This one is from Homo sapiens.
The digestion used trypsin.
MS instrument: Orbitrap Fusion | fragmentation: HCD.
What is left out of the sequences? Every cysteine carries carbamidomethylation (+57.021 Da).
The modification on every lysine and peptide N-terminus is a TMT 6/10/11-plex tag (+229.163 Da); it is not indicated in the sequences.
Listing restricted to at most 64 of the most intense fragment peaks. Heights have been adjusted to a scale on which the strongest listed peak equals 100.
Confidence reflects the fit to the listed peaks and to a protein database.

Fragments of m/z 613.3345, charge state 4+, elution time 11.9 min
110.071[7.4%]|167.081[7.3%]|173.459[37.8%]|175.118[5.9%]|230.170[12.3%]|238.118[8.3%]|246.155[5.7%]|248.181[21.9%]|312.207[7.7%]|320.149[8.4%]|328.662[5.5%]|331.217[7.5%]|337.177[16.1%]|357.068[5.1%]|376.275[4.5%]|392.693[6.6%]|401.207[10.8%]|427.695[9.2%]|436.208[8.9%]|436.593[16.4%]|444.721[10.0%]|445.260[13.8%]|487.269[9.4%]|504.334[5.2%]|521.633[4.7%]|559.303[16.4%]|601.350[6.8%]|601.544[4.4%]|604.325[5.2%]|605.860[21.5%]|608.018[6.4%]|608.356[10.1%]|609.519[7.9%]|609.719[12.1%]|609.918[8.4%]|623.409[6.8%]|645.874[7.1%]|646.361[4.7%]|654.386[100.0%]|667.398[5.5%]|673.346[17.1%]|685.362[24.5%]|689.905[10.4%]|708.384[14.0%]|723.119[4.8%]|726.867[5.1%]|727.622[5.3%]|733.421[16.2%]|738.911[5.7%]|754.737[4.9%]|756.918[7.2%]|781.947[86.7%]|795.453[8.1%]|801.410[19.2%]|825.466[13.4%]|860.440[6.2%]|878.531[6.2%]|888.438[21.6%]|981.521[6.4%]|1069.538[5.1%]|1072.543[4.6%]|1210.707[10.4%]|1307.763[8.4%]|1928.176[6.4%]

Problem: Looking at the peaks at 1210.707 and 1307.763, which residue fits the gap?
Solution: A gap of 97.056 fits proline (P), residue mass 97.053.

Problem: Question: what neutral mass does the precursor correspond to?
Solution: The value is 2449.309 Da, the product of (m/z − 1.00728) and 4.

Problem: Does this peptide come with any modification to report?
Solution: No modifications to list.

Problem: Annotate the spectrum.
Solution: 175.118 -> y(1) | 230.170 -> intact tag | 331.217 -> b(1) | 436.593 -> y(10)+++ | 445.260 -> b(2) | 521.633 -> y(13)+++ | 559.303 -> b(3) | 605.860 -> y(9)++ | 623.409 -> internal-PPAK | 645.874 -> y(10)-NH3++ | 654.386 -> y(10)++ | 673.346 -> b(4) | 685.362 -> y(6) | 689.905 -> y(11)++ | 733.421 -> y(12)++ | 781.947 -> y(13)++ | 801.410 -> b(5) | 825.466 -> y(14)++ | 860.440 -> a(6) | 888.438 -> b(6) | 1210.707 -> y(9) | 1307.763 -> y(10)

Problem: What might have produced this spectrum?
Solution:
#1 TNNNQSPSAPPAKPPSTQR | 99%